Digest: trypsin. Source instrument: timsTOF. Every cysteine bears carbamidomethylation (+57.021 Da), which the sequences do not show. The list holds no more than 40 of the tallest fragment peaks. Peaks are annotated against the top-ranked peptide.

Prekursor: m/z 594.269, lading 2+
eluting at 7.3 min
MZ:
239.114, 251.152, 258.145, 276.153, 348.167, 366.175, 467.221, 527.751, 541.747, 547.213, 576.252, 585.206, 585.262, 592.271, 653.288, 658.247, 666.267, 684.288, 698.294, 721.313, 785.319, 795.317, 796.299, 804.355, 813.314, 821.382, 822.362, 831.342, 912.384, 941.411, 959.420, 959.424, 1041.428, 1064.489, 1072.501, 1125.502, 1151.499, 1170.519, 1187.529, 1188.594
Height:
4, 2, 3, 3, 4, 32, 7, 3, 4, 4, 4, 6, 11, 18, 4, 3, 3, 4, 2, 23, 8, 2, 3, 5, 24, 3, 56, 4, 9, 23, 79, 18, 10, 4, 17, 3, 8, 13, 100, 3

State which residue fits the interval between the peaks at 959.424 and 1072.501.
Here the gap is 113.077, a match for leucine or isoleucine (L/I) with its residue mass of 113.084.

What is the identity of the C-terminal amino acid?
K, lysine.

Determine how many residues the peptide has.
Number of residues: 10.

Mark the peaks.
276.153: y2; 592.271: y5; 721.313: y6; 822.362: y7; 959.424: y8; 1072.501: y9; 366.175: b3; 467.221: b4; 653.288: b6; 813.314: b7; 912.384: b8; 1041.428: b9; 258.145: y2-H2O; 804.355: y7-H2O; 941.411: y8-H2O; 527.751: y9-H2O²⁺; 348.167: b3-H2O; 785.319: a7; 585.262: parent-H2O²⁺; 1187.529: parent; 239.114: internal HT

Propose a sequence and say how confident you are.
DIHTEGCVEK (almost certain, 99%)

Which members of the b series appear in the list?
b3, b4, b6, b7, b8 and b9.